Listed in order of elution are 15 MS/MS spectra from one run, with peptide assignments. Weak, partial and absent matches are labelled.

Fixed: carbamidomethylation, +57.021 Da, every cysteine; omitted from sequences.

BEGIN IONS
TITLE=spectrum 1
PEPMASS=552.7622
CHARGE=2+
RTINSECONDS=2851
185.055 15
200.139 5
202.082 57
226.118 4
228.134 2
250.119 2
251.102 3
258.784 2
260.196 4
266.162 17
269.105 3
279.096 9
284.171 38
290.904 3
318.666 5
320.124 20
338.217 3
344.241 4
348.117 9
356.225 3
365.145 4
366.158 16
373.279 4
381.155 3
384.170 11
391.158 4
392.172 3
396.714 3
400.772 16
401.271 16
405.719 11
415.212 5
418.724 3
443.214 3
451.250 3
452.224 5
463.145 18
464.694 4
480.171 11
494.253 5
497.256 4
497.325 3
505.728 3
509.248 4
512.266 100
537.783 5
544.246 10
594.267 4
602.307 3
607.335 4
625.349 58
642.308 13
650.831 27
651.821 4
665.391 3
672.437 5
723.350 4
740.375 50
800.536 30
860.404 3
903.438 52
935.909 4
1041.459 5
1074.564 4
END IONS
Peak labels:
185.055,b(2)-NH3
202.082,b(2)
251.102,int(YN(deam)-CO)
266.162,y(2)-H2O
269.105,int(MH)
279.096,int(YN(deam))
284.171,y(2)
348.117,b(3)-NH3
365.145,b(3)
366.158,int(PMH)
415.212,y(3)
452.224,y(7)++
463.145,b(4)-NH3
480.171,b(4)
494.253,y(4)-H2O
509.248,y(8)++
512.266,y(4)
544.246,prec-NH3++
625.349,y(5)
723.350,y(6)-NH3
740.375,y(6)
903.438,y(7)
Best hit: SNYN(deam)LPMHK (confidence 99%)
Source protein: Large ribosomal subunit protein uL4 (RPL4, P36578) | Residues: 275-283

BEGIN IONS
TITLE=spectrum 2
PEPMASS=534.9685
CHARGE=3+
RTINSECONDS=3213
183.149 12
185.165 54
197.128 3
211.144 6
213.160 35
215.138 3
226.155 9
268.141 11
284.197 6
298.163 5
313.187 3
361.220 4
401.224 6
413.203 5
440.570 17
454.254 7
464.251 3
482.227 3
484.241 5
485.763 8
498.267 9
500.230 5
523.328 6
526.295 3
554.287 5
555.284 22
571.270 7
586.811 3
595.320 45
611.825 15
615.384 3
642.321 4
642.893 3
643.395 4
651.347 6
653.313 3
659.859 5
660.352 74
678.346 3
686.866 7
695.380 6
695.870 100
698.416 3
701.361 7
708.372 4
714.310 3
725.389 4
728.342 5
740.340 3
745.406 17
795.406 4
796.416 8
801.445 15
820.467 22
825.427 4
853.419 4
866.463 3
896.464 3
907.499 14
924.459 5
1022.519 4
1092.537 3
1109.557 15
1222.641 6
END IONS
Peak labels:
183.149,int(PI-CO)
185.165,a(2)
211.144,int(PI)
213.160,b(2)
226.155,int(PK)
284.197,b(3)
298.163,y(5)++
313.187,int(SPK)
413.203,int(PISD)
440.570,y(12)+++
454.254,y(8)++
464.251,y(13)+++
498.267,y(4)
555.284,y(10)++
595.320,y(5)
611.825,y(11)++
651.347,y(12)-H2O++
660.352,y(12)++
686.866,y(13)-H2O++
695.870,y(13)++
745.406,y(14)++
820.467,y(7)
907.499,y(8)
1022.519,y(9)
1092.537,y(10)-NH3
1109.557,y(10)
1222.641,y(11)
Best hit: IVAPISDSPKPPPQ(deam)R (confidence 99%)
Source protein: 6-phosphogluconolactonase (PGLS, O95336) | Residues: 171-185

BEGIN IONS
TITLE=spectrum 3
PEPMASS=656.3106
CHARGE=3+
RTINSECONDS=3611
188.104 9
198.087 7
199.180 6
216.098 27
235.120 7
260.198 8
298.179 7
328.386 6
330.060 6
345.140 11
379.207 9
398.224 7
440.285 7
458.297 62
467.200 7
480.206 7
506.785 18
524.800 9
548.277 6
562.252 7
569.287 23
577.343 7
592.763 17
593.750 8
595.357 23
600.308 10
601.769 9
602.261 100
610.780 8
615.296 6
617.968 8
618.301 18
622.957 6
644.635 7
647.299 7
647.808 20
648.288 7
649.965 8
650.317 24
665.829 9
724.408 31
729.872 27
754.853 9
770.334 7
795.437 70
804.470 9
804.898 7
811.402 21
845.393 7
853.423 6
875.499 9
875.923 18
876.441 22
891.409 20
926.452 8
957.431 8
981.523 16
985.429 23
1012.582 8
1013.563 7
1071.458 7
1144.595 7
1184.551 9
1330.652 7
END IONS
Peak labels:
188.104,a(2)
198.087,b(2)-H2O
216.098,b(2)
235.120,int(HP)
260.198,y(2)
298.179,y(5)++
345.140,b(3)
398.224,y(7)++
440.285,y(4)-H2O
458.297,y(4)
577.343,y(5)-H2O
595.357,y(5)
617.968,y(15)+++
618.301,y(15)+++ iso1
650.317,prec-NH3+++
665.829,y(11)++
724.408,y(6)
729.872,y(12)++
795.437,y(7)
811.402,y(13)++
875.923,y(14)++
926.452,y(15)++
957.431,a(8)
981.523,y(8)
985.429,b(8)
1144.595,y(9)
1330.652,y(11)
Best hit: NTEYKGEYWAEHPTIK picked at isotope +1 (confidence 90%)
Source protein: Probable E3 ubiquitin-protein ligase HERC4 (HERC4, Q5GLZ8) | Residues: 955-970

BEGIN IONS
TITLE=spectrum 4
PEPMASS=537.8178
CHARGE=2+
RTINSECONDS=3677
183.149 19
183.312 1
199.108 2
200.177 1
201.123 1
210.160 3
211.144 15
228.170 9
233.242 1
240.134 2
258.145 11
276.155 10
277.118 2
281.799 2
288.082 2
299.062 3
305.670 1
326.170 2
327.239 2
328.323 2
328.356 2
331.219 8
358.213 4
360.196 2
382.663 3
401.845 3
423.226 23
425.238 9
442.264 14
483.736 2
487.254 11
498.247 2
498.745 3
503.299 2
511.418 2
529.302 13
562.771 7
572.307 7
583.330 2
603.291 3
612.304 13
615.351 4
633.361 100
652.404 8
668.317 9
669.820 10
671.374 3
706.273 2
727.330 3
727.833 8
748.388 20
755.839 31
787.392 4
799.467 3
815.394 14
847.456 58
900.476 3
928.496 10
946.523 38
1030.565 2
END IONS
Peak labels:
200.177,a(2)
210.160,b(2)-H2O
211.144,b(2)-NH3
228.170,b(2)
258.145,y(2)-H2O
276.155,y(2)
277.118,int(FE)
326.170,int(N(deam)PL)
327.239,b(3)
358.213,int(PLF)
423.226,y(3)
425.238,b(4)-NH3
442.264,b(4)
487.254,int(PLFE)
529.302,prec-NH3++
615.351,y(5)-H2O
633.361,y(5)
652.404,b(6)
748.388,y(6)
799.467,b(7)
847.456,y(7)
946.523,y(8)
Best hit: KVVN(deam)PLFEK (confidence 99%)
Source protein: Large ribosomal subunit protein eL8 (RPL7A, P62424) | Residues: 26-34

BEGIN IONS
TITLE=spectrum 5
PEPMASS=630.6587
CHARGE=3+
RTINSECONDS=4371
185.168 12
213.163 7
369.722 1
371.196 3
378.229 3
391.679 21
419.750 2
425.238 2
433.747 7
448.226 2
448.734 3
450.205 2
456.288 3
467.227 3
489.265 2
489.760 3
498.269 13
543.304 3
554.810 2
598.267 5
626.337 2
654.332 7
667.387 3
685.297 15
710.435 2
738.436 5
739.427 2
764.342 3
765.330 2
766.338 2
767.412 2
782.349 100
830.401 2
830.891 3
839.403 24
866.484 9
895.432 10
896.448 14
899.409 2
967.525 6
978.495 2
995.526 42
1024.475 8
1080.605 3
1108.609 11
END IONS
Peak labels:
185.168,a(2)
213.163,b(2)
369.722,b(7)++
391.679,y(6)++
425.238,b(8)-NH3++
433.747,b(8)++
448.226,y(7)++
450.205,y(3)-NH3
456.288,b(4)
467.227,y(3)
489.265,b(9)-H2O++
489.760,b(9)-NH3++
498.269,b(9)++
554.810,b(10)++
598.267,y(4)
667.387,b(6)
685.297,y(5)
764.342,y(6)-H2O
765.330,y(6)-NH3
782.349,y(6)
830.401,y(14)-H2O++
830.891,y(14)-NH3++
839.403,y(14)++
866.484,b(8)
895.432,y(7)
978.495,b(9)-NH3
995.526,b(9)
1024.475,y(8)
1108.609,b(10)
Best hit: VLSRPNAQELPSMYQ(deam)R (confidence 99%)
Source protein: Prohibitin-2 (PHB2, Q99623) | Residues: 108-123

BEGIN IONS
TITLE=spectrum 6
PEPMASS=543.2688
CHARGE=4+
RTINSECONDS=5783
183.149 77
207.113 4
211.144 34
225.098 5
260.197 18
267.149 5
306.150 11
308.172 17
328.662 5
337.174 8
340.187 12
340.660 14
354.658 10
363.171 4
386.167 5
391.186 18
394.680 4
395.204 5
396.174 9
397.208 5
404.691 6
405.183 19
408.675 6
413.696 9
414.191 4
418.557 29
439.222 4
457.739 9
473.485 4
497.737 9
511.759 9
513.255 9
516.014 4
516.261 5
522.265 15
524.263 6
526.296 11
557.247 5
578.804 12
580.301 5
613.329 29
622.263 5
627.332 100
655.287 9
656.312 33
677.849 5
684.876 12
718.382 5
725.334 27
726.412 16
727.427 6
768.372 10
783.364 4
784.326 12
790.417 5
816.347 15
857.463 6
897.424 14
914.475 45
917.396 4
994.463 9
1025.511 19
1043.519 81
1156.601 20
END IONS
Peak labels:
183.149,int(PI-CO)
211.144,int(PI)
225.098,int(HS)
260.197,y(2)
308.172,b(3)
328.662,b(6)++
340.187,int(PIE)
395.204,b(4)
397.208,int(PIEG)
408.675,b(7)++
418.557,y(11)+++
457.739,y(8)++
513.255,y(9)-H2O++
522.265,y(9)++
524.263,b(5)-H2O
526.296,y(4)
578.804,y(10)++
613.329,y(5)
627.332,y(11)++
656.312,b(6)
677.849,y(12)++
726.412,y(6)
816.347,b(7)
857.463,y(7)
914.475,y(8)
917.396,b(8)
1025.511,y(9)-H2O
1043.519,y(9)
1156.601,y(10)
Best hit: VAHSFNCTPIEGMLSHQ(deam)LK (confidence 99%)
Source protein: Proliferation-associated protein 2G4 (PA2G4, Q9UQ80) | Residues: 173-191

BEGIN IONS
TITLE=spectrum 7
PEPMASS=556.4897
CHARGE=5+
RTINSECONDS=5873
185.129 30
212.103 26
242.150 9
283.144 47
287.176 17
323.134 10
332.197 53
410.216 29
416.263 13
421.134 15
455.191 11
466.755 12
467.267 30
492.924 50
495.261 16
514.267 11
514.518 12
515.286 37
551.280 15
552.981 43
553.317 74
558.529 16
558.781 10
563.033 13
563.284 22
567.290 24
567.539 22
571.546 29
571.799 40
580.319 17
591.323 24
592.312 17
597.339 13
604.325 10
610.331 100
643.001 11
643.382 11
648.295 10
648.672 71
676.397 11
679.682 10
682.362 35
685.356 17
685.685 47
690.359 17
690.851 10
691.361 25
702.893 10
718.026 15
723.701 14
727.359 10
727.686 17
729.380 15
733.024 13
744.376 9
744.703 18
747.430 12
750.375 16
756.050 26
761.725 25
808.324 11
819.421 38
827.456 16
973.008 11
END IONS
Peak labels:
185.129,b(2)
212.103,int(PN)
242.150,int(IQ)
332.197,b(3)
410.216,y(6)++
416.263,y(3)
455.191,int(PNQD)
466.755,y(7)++
467.267,a(4)
495.261,b(4)
515.286,y(12)+++
552.981,y(13)+++
553.317,y(4)
580.319,y(9)++
591.323,y(14)+++
592.312,b(5)
610.331,y(15)+++
648.672,y(16)+++
682.362,y(5)
691.361,y(17)+++
729.380,y(18)+++
761.725,y(19)+++
819.421,y(6)
Best hit: LAFYPNQDGDILRDQVLHEHIQR picked at isotope +1 (confidence 80%)

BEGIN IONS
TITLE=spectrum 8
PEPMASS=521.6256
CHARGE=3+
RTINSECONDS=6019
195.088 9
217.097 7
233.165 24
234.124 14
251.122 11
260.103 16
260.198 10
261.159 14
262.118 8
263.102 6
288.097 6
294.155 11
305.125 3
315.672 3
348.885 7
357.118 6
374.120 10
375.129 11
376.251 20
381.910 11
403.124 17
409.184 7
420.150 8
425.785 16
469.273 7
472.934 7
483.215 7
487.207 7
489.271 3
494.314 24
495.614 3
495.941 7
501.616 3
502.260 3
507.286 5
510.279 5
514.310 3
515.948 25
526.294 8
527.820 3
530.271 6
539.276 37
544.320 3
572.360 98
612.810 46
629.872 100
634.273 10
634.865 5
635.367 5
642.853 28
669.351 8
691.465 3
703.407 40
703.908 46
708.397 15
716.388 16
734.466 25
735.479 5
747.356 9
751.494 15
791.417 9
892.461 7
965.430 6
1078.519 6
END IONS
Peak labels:
195.088,int(GH)
263.102,int(FD)
288.097,b(2)-NH3
294.155,int(VGH)
305.125,b(2)
376.251,y(6)++
381.910,y(10)+++
403.124,b(3)-NH3
409.184,int(DVGH)
420.150,b(3)
425.785,y(7)++
469.273,y(12)+++
494.314,y(8)++
514.310,y(9)-NH3++
515.948,prec-NH3+++
572.360,y(10)++
629.872,y(11)++
703.407,y(12)++
703.908,y(12)++ iso1
734.466,y(6)-NH3
751.494,y(6)
Best hit: (carb)-NFDVGHVPIRLPR (confidence 99%)
Source protein: Methionine aminopeptidase 2 (METAP2, P50579) | Residues: 386-398

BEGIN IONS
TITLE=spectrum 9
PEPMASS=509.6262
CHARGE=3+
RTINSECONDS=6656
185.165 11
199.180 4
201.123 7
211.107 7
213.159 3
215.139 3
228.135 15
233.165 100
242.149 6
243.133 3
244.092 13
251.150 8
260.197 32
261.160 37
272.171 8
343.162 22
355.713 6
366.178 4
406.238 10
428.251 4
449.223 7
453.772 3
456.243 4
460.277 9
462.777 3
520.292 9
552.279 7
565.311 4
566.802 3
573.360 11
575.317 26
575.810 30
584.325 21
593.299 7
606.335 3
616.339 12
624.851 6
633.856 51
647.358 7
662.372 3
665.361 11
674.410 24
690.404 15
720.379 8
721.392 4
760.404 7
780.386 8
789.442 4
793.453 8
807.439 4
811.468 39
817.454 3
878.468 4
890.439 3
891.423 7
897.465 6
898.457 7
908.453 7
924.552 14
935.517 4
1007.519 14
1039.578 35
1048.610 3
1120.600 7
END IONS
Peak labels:
185.165,int(LV-CO)
213.159,int(LV)
215.139,int(TL)
228.135,int(VQ)
233.165,a(2)
243.133,int(EL)
244.092,int(QN(deam))
251.150,int(IH)
260.197,y(2)
261.160,b(2)
343.162,int(VQN(deam))
366.178,int(N(deam)IH)
406.238,y(7)++
453.772,y(8)-H2O++
456.243,int(LVQN(deam))
460.277,y(4)
462.777,y(8)++
520.292,y(9)++
573.360,y(5)
575.317,y(10)-H2O++
575.810,y(10)-NH3++
584.325,y(10)++
624.851,y(11)-H2O++
633.856,y(11)++
674.410,y(6)
690.404,y(12)++
793.453,y(7)-H2O
811.468,y(7)
924.552,y(8)
1039.578,y(9)
Best hit: FLVQN(deam)IHTLAELK (confidence 99%)
Source protein: Ribosome biogenesis protein BRX1 homolog (BRIX1, Q8TDN6) | Residues: 141-153

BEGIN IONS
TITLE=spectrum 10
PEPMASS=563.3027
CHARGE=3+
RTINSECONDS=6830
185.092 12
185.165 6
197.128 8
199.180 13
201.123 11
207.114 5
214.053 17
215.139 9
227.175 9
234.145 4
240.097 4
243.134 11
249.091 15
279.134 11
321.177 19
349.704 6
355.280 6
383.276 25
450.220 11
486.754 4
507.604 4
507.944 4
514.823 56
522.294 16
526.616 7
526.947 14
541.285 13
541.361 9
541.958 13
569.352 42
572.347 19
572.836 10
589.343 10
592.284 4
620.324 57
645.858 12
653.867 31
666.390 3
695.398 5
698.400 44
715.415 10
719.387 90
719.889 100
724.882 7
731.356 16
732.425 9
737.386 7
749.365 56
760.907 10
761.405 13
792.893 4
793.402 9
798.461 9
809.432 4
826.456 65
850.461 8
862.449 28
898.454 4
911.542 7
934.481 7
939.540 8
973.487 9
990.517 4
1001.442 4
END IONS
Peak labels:
234.145,y(2)
321.177,y(3)
349.704,b(5)++
355.280,a(3)
383.276,b(3)
450.220,y(4)
486.754,y(9)-H2O++
541.361,a(4)
569.352,b(4)
620.324,y(6)
698.400,b(5)
731.356,y(7)-H2O
749.365,y(7)
798.461,a(6)
809.432,b(6)-NH3
826.456,b(6)
862.449,y(8)
911.542,a(7)
939.540,b(7)
973.487,y(9)-NH3
990.517,y(9)
Best hit: RLLWEQLQ(deam)GLESSK (confidence 90%)
Source protein: GRIP1-associated protein 1 (GRIPAP1, Q4V328) | Residues: 204-217

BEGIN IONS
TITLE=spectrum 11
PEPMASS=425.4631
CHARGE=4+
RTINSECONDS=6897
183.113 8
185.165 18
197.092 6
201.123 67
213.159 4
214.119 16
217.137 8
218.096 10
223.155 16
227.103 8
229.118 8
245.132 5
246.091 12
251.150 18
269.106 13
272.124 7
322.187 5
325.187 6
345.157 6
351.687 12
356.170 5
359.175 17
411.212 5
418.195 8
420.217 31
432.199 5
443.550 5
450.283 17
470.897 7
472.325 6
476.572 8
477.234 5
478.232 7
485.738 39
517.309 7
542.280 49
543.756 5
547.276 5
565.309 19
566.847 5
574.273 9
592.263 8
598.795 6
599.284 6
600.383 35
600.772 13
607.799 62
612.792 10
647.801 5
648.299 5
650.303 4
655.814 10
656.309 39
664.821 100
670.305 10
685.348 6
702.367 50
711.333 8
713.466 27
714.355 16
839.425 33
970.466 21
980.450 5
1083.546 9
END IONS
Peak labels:
185.165,int(IV-CO)
213.159,int(IV)
214.119,int(VN)
217.137,int(ML-CO)
218.096,int(NM-CO)
245.132,int(ML)
246.091,int(NM)
269.106,int(MH)
272.124,b(2)
345.157,int(VNM)
351.687,y(5)++
359.175,int(NML)
411.212,y(6)-H2O++
420.217,y(6)++
443.550,y(10)+++
450.283,y(3)
476.572,y(11)+++
485.738,y(7)++
542.280,y(8)++
565.309,y(4)
598.795,y(9)-H2O++
599.284,y(9)-NH3++
607.799,y(9)++
655.814,y(10)-H2O++
656.309,y(10)-NH3++
664.821,y(10)++
685.348,y(5)-NH3
702.367,y(5)
714.355,y(11)++
839.425,y(6)
970.466,y(7)
1083.546,y(8)
Best hit: (carb)-DIVNMLMHHDRFK (confidence 99%)

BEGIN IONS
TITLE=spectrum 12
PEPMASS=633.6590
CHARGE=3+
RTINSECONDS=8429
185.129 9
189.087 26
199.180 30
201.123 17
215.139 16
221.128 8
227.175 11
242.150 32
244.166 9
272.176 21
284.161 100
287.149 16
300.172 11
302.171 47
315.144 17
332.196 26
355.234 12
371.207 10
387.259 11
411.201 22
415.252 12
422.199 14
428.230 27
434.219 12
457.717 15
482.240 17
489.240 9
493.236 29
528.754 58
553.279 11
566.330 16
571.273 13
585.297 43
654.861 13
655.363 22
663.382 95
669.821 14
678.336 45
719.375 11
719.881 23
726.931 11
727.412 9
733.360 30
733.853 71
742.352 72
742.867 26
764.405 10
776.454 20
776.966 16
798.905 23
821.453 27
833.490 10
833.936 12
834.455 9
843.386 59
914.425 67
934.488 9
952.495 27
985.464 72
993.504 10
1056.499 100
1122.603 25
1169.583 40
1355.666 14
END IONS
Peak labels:
185.129,int(LA)
189.087,b(2)
199.180,int(LI-CO)
201.123,int(SL)
227.175,int(LI)
242.150,int(IQ)
272.176,int(WL-CO)
284.161,b(3)-H2O
287.149,int(QW-CO)
300.172,int(WL)
302.171,b(3)
315.144,int(QW)
355.234,int(LIQ)
371.207,int(WLA)
387.259,a(4)
415.252,b(4)
422.199,y(7)++
428.230,int(IQW)
434.219,y(3)
457.717,y(8)++
493.236,y(9)++
528.754,y(10)++
571.273,y(4)
585.297,y(11)++
669.821,y(12)-NH3++
678.336,y(12)++
733.360,y(13)-H2O++
733.853,y(13)-NH3++
798.905,y(14)++
843.386,y(7)
914.425,y(8)
985.464,y(9)
1056.499,y(10)
1169.583,y(11)
1355.666,y(12)
Best hit: TSLIQWLAAATGNHCVR picked at isotope +1 (confidence 55%) / TSLIQ(deam)WLAAATGNHCVR (confidence 35%)
Deamidation and a 13C precursor both add about 1 Da.
Source protein: Midasin (MDN1, Q9NU22) | Residues: 1091-1107

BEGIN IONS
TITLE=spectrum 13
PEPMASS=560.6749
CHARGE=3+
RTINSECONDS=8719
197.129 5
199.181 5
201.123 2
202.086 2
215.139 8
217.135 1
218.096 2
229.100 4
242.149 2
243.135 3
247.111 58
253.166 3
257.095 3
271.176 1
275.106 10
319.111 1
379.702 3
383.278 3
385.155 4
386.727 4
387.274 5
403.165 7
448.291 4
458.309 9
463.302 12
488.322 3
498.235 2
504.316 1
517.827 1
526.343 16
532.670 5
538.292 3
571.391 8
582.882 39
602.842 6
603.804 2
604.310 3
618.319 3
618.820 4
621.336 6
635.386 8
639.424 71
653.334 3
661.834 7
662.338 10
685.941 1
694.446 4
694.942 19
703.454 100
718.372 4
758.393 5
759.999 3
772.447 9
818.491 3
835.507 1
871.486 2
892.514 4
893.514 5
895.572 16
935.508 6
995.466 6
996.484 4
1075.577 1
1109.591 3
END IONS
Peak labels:
242.149,int(LQ)
271.176,y(2)-NH3
383.278,int(LLR)
385.155,b(3)-NH3
387.274,y(3)
448.291,y(9)++
458.309,y(4)
498.235,b(4)-NH3
517.827,y(10)-NH3++
526.343,y(10)++
571.391,y(5)
582.882,y(11)++
602.842,b(11)-NH3++
639.424,y(12)++
694.942,y(13)-NH3++
703.454,y(13)++
759.999,y(14)++
895.572,y(9)
Best hit: CLQLLRPGGILAVLR picked at isotope +1 (confidence 85%)
Source protein: Catechol O-methyltransferase domain-containing protein 1 (COMTD1, Q86VU5) | Residues: 198-212

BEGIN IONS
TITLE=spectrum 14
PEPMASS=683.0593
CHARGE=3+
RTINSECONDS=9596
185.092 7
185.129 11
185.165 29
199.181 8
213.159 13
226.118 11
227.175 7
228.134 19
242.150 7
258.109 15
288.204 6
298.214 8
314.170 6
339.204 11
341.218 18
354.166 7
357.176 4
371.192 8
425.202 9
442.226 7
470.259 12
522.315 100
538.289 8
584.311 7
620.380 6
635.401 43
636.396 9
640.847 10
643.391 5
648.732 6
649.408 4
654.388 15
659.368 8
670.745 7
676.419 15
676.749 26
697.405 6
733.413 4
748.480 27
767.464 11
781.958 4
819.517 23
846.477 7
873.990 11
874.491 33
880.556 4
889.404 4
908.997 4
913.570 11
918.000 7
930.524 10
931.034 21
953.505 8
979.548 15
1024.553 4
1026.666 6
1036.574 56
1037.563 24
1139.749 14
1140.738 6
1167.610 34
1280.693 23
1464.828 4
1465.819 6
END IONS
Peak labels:
185.129,int(IA)
185.165,a(2)
199.181,int(IL-CO)
213.159,b(2)
227.175,int(IL)
228.134,int(VQ)
258.109,int(QQ(deam))
288.204,y(2)
298.214,int(IAI)
314.170,int(Q(deam)IA)
341.218,b(3)
357.176,int(VQQ(deam))
371.192,int(QQ(deam)I)
442.226,int(QQ(deam)IA)
470.259,b(4)
522.315,y(4)
584.311,y(10)++
635.401,y(5)
640.847,y(11)++
654.388,b(6)
697.405,y(12)++
748.480,y(6)
767.464,b(7)
819.517,y(7)
880.556,b(8)
918.000,y(16)++
979.548,y(8)
1036.574,y(9)
1167.610,y(10)
1280.693,y(11)
1464.828,y(13)
1465.819,y(13) iso1
Best hit: IVQQ(deam)IAILMGCAILPHLR (confidence 95%)
Source protein: Splicing factor 3B subunit 1 (SF3B1, O75533) | Residues: 667-684

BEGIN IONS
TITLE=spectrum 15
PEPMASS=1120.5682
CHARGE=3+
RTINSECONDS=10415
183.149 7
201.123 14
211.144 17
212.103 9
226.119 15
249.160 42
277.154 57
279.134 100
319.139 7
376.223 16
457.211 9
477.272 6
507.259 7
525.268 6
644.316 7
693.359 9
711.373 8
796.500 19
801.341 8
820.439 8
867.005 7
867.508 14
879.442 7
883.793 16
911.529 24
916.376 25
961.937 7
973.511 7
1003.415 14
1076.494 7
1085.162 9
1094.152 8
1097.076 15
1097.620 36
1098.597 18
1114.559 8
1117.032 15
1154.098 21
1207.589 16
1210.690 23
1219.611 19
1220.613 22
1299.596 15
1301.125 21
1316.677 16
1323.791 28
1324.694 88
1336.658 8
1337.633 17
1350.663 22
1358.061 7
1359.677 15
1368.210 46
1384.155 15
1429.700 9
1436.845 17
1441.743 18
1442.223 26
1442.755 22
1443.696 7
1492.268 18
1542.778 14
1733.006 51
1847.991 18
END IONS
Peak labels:
183.149,int(PL-CO)
201.123,int(VT)
211.144,int(PL)
226.119,int(PQ)
249.160,a(2)
277.154,b(2)
376.223,b(3)
457.211,int(PLMD)
477.272,b(4)
693.359,b(6)-H2O
711.373,b(6)
796.500,y(7)
867.005,y(15)++
867.508,y(15)++ iso1
911.529,y(8)
973.511,y(17)-NH3++
1097.620,y(9)
1114.559,prec-NH3+++
1154.098,y(20)++
1210.690,y(10)
1219.611,y(21)++
1323.791,y(11)
1324.694,y(23)++
1359.677,y(24)-NH3++
1368.210,y(24)++
1436.845,y(12)
1441.743,y(25)++
1492.268,y(26)++
1542.778,b(27)++
1733.006,y(15)
Best hit: YLVTFSPLMDTQDDPQAIIIWDILTGHKK picked at isotope +1 (confidence 90%)
Source protein: Eukaryotic translation initiation factor 3 subunit B (EIF3B, P55884) | Residues: 387-415

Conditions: Organism(s): Homo sapiens. Conditions of this sample: run type: fraction series; material: cell lysate tryptic digest; method: 2D SCX-RP UHPLC-MS/MS, long gradients; fraction: SCX 100 mM salt step. Cleavage enzyme: trypsin. Fragmentation = HCD.